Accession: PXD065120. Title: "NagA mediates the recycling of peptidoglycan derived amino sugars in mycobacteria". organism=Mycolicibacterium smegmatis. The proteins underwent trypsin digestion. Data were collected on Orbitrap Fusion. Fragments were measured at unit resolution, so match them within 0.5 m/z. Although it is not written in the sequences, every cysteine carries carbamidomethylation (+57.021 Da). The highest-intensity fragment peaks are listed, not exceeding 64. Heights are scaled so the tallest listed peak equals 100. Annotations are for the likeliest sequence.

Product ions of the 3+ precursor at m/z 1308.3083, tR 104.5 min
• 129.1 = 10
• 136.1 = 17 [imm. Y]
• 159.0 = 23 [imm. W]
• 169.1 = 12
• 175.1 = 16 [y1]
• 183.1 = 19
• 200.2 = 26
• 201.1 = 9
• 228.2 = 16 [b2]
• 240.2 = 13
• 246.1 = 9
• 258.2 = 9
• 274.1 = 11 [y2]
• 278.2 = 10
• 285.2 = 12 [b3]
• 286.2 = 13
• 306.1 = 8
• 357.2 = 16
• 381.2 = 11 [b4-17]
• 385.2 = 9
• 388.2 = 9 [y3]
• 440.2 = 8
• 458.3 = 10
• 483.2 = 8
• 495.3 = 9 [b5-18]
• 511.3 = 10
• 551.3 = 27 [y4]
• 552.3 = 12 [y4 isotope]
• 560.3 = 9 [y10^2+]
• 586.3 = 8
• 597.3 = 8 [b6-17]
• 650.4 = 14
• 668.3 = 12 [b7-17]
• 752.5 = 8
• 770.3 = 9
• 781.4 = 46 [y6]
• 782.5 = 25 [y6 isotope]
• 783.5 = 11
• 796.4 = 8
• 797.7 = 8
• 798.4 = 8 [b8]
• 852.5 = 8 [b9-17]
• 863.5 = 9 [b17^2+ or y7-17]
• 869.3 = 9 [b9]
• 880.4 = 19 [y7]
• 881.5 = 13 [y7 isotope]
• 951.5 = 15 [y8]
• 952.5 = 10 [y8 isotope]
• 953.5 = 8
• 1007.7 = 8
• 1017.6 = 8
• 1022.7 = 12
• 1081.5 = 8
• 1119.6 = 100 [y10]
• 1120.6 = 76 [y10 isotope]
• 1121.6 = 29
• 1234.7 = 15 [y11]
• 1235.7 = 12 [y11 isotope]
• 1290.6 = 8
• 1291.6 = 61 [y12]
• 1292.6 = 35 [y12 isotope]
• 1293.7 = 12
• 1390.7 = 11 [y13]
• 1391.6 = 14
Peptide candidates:
1. QVGLDTAIAHGM[+15.9949]LTMGLGGGYVTSWVGDPAAVTEYNVR, 0.55
2. QVGLDTAIAHGMLTM[+15.9949]GLGGGYVTSWVGDPAAVTEYNVR, 0.35
These differ only in where the modification sits.
Source protein: MaoC family protein (MSMEG_1341, A0QS41) | Residues: 49-86